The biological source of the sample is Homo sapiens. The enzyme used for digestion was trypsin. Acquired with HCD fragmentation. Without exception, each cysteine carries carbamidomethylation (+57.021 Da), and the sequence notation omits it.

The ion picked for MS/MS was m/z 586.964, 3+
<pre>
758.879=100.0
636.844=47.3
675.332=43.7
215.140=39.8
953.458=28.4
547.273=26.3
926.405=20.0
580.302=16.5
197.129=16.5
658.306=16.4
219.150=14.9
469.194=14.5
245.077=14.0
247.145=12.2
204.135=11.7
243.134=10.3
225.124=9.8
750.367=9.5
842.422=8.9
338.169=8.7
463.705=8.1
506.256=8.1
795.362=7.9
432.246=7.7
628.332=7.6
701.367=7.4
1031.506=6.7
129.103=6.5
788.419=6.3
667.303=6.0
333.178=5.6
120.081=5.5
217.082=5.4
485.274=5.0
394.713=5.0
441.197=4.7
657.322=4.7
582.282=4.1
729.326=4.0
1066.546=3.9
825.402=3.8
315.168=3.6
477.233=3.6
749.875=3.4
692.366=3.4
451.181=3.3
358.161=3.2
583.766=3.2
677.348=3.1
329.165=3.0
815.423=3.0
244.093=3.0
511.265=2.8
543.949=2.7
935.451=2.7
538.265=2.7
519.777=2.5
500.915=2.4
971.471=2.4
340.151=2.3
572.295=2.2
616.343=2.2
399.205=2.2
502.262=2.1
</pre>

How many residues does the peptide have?
Length: 15 residues.

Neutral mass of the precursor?
That works out to 1757.870 Da: (m/z − 1.00728) × 3.

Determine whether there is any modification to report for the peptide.
The answer is yes: deamidation on N3.

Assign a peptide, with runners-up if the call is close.
ELN(+0.98)ELKDQIQDVEGK (firm, 99%)

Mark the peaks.
129.103	y1-H2O
204.135	y2
215.140	a2
217.082	int. N(+0.98)E-CO
225.124	b2-H2O
243.134	b2
244.093	int. DQ
245.077	int. N(+0.98)E
315.168	y3-H2O
329.165	y6-H2O++
333.178	y3
338.169	y6++
340.151	b3-H2O
358.161	b3
394.713	y7++
432.246	y4
469.194	b4-H2O
477.233	b8-H2O++
485.274	int. LKDQ
506.256	y13+++
543.949	y14+++
547.273	y5
580.302	y10++
582.282	b5-H2O
628.332	y11-NH3++
636.844	y11++
657.322	y6-H2O
658.306	y6-NH3
675.332	y6
692.366	y12-H2O++
701.367	y12++
749.875	y13-H2O++
750.367	y13-NH3++
758.879	y13++
788.419	y7
815.423	y14++
825.402	b7-H2O
953.458	b8-H2O
971.471	b8
1031.506	y9
1066.546	b9-H2O